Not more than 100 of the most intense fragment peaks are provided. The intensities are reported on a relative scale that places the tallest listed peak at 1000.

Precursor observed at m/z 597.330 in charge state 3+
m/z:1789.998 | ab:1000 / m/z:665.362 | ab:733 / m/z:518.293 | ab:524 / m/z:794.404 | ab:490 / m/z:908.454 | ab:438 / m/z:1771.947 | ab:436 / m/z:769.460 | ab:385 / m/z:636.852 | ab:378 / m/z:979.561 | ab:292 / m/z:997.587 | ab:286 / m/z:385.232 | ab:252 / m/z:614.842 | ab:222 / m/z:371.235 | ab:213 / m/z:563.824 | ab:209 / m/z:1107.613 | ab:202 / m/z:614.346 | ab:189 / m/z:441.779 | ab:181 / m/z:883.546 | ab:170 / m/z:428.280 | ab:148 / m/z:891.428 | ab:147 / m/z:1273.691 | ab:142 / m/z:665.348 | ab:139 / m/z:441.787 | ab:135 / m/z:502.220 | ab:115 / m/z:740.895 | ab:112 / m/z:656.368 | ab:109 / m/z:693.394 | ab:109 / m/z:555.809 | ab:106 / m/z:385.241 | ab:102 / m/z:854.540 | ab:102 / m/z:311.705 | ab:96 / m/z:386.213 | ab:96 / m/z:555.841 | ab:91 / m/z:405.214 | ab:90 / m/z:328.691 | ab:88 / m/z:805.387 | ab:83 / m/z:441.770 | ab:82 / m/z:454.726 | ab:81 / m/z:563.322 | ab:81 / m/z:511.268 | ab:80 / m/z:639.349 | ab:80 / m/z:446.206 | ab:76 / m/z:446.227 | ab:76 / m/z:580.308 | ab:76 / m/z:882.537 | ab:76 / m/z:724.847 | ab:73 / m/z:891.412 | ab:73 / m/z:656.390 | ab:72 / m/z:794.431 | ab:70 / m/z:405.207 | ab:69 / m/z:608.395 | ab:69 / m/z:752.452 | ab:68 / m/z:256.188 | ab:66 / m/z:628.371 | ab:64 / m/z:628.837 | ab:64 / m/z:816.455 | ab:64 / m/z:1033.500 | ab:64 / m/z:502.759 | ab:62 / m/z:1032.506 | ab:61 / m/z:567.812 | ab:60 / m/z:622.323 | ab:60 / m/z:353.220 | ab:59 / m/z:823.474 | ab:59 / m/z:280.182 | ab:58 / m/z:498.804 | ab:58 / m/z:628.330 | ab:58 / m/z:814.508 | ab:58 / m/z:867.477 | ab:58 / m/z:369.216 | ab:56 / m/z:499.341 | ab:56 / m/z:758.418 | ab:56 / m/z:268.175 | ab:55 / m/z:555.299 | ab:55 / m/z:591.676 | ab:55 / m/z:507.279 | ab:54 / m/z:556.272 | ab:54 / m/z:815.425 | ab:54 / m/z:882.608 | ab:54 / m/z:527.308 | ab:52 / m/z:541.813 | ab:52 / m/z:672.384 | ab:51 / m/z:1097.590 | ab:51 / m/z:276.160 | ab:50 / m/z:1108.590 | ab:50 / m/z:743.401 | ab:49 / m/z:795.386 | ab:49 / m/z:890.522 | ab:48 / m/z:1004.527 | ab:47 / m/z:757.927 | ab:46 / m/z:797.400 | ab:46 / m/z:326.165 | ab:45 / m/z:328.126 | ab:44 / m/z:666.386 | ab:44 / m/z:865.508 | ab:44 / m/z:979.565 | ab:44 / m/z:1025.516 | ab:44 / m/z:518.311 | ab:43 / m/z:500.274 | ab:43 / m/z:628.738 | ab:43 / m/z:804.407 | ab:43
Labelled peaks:
  405.207 y3
  518.293 y4
  665.362 y5
  794.404 y6
  908.454 y7
  454.726 y7++
  511.268 y8++
  567.812 y9++
  656.368 b5
  328.691 b5++
  769.460 b6
  385.232 b6++
  882.537 b7
  441.770 b7++
  498.804 b8++
  563.322 b9++
  636.852 b10++
  693.394 b11++
  757.927 b12++
  500.274 y4-H2O
  891.428 y7-NH3
  446.206 y7-NH3++
  502.759 y8-NH3++
  268.175 b2-NH3
  639.349 b5-NH3
  865.508 b7-NH3
  979.561 b8-NH3
  1107.613 b9-H2O
  1108.590 b9-NH3
  628.330 b10-NH3++
  628.837 b10-NH3++ M+1
Peptide: KRIEELLNEFLETR, 99%
Matched intensity: 43%
From protein: Ribosome maturation factor RimP (rimP, A0A3M7LED1)
Location: 5-18
Protein's organism: Chryseobacterium nematophagum
Measured neutral mass: 1788.968 Da

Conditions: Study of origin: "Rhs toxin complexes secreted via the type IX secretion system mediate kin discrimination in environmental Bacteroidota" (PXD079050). Taxon: Chryseobacterium nematophagum. Conditions of this sample: material: culture supernatant (secreted proteins); genotype: wild type; time: overnight culture; extract: TCA precipitation. The digesting enzyme was trypsin. For these measurements the instrument was timsTOF HT.